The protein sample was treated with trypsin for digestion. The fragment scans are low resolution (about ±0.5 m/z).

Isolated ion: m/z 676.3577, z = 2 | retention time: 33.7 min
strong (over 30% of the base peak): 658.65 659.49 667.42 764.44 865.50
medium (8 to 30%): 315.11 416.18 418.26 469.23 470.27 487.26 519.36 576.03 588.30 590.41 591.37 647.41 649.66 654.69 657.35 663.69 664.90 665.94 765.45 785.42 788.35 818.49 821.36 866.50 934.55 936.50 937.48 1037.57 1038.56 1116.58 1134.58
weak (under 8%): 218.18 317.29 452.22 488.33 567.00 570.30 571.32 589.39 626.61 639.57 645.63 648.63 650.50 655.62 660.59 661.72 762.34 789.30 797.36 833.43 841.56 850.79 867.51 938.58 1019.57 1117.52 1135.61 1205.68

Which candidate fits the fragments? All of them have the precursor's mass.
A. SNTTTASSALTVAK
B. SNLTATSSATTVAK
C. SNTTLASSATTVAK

B, namely SNLTATSSATTVAK. In terms of matched b and y ions, the counts are 9 for A, 20 for B and 13 for C.

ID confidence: high, 99%
Ion assignments: {"667.42": "p-18^2+", "865.50": "y9", "764.44": "y8", "1037.57": "y11", "936.50": "y10", "866.50": "y9 M+1", "487.26": "b5", "1038.56": "y11 M+1", "590.41": "y6", "469.23": "b5-18", "657.35": "b7-18", "588.30": "b6", "416.18": "b4", "765.45": "y8 M+1", "937.48": "y10 M+1", "418.26": "y4", "315.11": "b3", "1134.58": "b12", "576.03": "y12^2+", "519.36": "y5", "1116.58": "b12-18", "591.37": "y6 M+1", "934.55": "b10", "1205.68": "b13", "762.34": "b8", "589.39": "b6 M+1", "570.30": "b6-18", "1019.57": "y11-18", "317.29": "y3", "833.43": "b9", "1135.61": "b12 M+1", "488.33": "b5 M+1", "218.18": "y2"}